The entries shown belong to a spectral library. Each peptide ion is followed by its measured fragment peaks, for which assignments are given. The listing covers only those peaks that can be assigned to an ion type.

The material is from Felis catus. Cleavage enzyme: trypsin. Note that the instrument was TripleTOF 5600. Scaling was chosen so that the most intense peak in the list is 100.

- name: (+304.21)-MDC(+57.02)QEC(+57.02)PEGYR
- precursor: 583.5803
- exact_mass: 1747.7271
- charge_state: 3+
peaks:
	136.076;14 "immonium Y"
	321.150;13 "y2-NH3+"
	378.179;14 "y3-NH3+"
	395.202;40 "y3+"
	408.256;16 "a1+"
	436.250;78 "b1+"
	524.238;20 "y4+"
	551.281;73 "b2+"
	621.297;100 "y5+"
	711.316;24 "b3+"
	764.299;7 "y6-NH3+"
	781.316;25 "y6+"
	839.372;22 "b4+"
	910.379;24 "y7+"
	1021.424;16 "y8-NH3+"
	1038.429;10 "y8+"
Estimated confidence: 0.99